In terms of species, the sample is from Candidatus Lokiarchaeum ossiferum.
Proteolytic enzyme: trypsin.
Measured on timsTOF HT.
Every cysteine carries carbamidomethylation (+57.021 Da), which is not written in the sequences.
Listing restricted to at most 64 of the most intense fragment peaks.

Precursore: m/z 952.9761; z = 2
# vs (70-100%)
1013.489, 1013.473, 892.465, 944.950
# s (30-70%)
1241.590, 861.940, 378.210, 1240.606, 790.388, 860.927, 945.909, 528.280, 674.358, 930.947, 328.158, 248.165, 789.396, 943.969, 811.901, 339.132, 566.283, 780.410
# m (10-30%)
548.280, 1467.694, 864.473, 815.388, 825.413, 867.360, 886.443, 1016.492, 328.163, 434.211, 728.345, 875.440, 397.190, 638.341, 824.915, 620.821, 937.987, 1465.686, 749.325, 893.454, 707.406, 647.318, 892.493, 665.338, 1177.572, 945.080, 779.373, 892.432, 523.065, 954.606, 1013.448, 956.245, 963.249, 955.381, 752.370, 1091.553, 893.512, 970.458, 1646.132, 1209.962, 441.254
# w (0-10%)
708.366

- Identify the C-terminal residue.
  Lysine, K.

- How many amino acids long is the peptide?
  Residue count: 18.

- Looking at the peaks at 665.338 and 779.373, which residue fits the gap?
  The gap amounts to 114.035; the matching residue is asparagine (N) at residue mass 114.043.

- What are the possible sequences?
  NAAALSHNIPTSYTSETK (99%)

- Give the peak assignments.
  y2 at 248.17; b4 at 328.16; b5 at 441.25; b6 at 528.28; b7-18 at 647.32; b7 at 665.34; y6 at 728.35; b8 at 779.37; y14^2 at 789.40; y7 at 815.39; y15^2 at 824.92; y15^2 isotope at 825.41; a9 at 864.47; b9-17 at 875.44; b9 at 892.47; parent-18^2 at 943.97; y9 at 1013.47; y11 at 1240.61